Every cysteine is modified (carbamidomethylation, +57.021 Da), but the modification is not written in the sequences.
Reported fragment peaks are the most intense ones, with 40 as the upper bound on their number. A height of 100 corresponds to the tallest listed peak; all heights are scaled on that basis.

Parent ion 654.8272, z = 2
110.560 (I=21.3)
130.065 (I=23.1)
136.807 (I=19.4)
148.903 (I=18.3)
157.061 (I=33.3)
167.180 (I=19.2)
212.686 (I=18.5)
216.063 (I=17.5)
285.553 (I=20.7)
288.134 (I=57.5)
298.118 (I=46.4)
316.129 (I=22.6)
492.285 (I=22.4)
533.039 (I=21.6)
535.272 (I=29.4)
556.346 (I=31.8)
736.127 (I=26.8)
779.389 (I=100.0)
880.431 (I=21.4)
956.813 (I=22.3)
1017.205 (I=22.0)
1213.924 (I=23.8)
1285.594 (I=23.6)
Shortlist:
#1 EWITPFTTGEK (confidence 90%)
Mods: none
Mass error: +0.1 ppm
From protein: Short-chain specific acyl-CoA dehydrogenase, mitochondrial (ACADS, A0A671XPE7)
Organism: Sparus aurata
Measured neutral mass: 1307.640 Da
Residues the ladder does not order: E1-W2, P5-F6, T7-K11
Marked peaks:
mz,ion
779.389,y7
288.134,a2
298.118,b2-H2O
535.272,y5
316.129,b2
880.431,y8

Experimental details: This one is from Sparus aurata. The peptides result from digestion with trypsin. Measured on Q Exactive.